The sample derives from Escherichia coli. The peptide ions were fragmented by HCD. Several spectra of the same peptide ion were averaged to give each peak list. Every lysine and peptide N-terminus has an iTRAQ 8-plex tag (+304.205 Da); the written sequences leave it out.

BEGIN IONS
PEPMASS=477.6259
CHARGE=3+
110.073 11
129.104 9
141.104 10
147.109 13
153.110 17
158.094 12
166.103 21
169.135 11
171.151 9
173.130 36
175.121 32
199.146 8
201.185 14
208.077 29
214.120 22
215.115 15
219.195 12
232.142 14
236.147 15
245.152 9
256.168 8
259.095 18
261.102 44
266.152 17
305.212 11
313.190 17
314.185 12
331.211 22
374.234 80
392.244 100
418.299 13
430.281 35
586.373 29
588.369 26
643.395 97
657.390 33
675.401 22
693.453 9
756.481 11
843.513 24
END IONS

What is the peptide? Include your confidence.
SPVSIGGVVVGR (secure)

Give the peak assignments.
158.094 is y(1)-NH3; 171.151 is internal-VV-CO; 175.121 is y(1); 199.146 is internal-VV; 214.120 is internal-GGV; 215.115 is y(2)-NH3; 232.142 is y(2); 256.168 is internal-GVV; 305.212 is cleaved tag; 313.190 is internal-GGVV; 314.185 is y(3)-NH3; 331.211 is y(3); 392.244 is b(1); 430.281 is y(4); 586.373 is y(6); 588.369 is b(3); 643.395 is y(7); 657.390 is b(4)-H2O; 675.401 is b(4); 756.481 is y(8); 843.513 is y(9)

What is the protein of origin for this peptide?
Intermembrane phospholipid transport system binding protein MlaD (mlaD, P64604), residues 56 to 67.

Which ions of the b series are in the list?
b1, b3 and b4.